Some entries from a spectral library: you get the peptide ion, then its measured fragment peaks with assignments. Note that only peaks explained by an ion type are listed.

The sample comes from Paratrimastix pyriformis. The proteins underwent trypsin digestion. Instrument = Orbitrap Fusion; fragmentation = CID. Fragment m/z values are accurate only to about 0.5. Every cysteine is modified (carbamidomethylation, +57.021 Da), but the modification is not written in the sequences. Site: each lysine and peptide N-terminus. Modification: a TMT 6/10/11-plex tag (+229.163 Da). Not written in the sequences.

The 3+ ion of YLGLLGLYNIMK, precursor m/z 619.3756
376.31|0.17 <y1>
377.32|0.02 <y1+i>
423.82|0.04 <b6(2+)>
449.34|0.03 <y5(2+)>
480.32|0.14 <b7(2+)>
507.26|0.53 <y2>
508.29|0.05 <y2+i>
561.84|0.10 <b8(2+)>
613.71|0.04 <p-H2O(3+)>
675.52|1.00 <b10(2+)>
734.36|0.07 <y4>
740.83|0.08 <b11(2+)>
789.40|0.03 <b5>
846.62|0.06 <b6>
959.89|0.12 <b7>
1122.75|0.02 <b8>
1236.79|0.01 <b9>
Est. probability: 99%

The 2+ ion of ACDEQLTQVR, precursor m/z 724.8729
273.30|0.06 <a1>
301.23|0.12 <b1>
433.30|0.04 <a2>
461.24|0.09 <b2>
486.25|0.05 <y4-NH3>
503.31|0.05 <y4>
576.25|1.00 <b3>
577.25|0.46 <b3+i>
616.31|0.07 <y5>
705.19|0.26 <b4>
706.35|0.14 <b4+i>
744.51|0.19 <y6>
745.42|0.10 <y6+i>
833.30|0.16 <b5>
855.38|0.04 <y7-H2O>
873.45|0.45 <y7>
946.33|0.16 <b6>
988.39|0.05 <y8>
1030.39|0.04 <b7-NH3>
1047.63|0.07 <b7>
1148.58|0.09 <y9>
1175.54|0.05 <b8>
1274.76|0.06 <b9>
Est. probability: 99%